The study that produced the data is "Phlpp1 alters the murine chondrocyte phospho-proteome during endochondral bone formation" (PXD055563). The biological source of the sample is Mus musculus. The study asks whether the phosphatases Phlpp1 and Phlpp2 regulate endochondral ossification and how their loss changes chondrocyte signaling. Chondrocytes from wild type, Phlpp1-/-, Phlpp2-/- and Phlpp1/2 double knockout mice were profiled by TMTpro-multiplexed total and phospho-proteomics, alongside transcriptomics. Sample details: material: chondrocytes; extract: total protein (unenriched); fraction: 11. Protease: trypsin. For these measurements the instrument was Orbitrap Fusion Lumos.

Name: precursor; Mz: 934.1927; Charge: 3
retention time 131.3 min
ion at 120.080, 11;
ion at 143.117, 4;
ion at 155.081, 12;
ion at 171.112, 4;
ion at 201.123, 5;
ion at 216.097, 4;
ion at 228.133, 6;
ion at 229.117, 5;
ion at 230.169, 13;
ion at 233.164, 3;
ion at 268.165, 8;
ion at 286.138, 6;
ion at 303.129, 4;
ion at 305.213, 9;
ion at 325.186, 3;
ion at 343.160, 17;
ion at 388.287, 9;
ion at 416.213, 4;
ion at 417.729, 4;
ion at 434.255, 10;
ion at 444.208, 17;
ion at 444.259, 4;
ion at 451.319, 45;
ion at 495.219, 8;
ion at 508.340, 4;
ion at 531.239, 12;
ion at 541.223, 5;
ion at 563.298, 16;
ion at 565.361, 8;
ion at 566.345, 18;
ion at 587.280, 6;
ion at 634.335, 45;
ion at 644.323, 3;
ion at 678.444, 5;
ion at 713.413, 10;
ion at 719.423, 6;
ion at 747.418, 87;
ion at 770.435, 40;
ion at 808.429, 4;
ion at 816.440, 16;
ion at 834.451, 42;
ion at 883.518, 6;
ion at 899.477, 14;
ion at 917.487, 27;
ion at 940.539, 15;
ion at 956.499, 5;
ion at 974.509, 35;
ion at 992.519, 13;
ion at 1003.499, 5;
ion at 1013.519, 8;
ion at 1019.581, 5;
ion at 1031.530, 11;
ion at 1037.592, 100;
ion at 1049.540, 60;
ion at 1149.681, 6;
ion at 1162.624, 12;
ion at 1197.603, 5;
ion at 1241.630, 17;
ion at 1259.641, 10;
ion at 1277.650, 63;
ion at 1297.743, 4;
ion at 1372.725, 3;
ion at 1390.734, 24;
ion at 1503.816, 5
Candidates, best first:
#1 [TMTpro]-EEALSTGGLDLIFLPGLGFDK[TMTpro]: firm
Elemental formula: C117[13C]14H208N24[15N]4O38; Explained intensity: 84%; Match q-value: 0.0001; Order taken from the database: T6-G7, F13-L14
Interpreted peaks: y1 (451.319) | y2 (566.345) | y3 (713.413) | y4 (770.435) | y5 (883.518) | y6 (940.539) | y7 (1037.592) | y9 (1297.743) | b1 (434.255) | b2 (563.298) | b3 (634.335) | b4 (747.418) | b5 (834.451) | b7 (992.519) | b8 (1049.540) | b9 (1162.624) | b10 (1277.650) | b11 (1390.734) | b12 (1503.816) | y7-H2O (1019.581) | b5-H2O (816.440) | b6-H2O (917.487) | b7-H2O (974.509) | b8-H2O (1031.530) | b10-H2O (1259.641) | b11-H2O (1372.725) | a4 (719.423) | int GL-CO (143.117) | int PG (155.081) | int GL (171.112) | int LS (201.123) | int TGG (216.097) | int GGL (228.133) | int LD (229.117) | int LPG (268.165) | int GLD (286.138) | int STGG (303.129) | int PGLG (325.186) | int GGLD (343.160) | int PGLGFD (587.280) | imm F (120.080) | tag ion (305.213)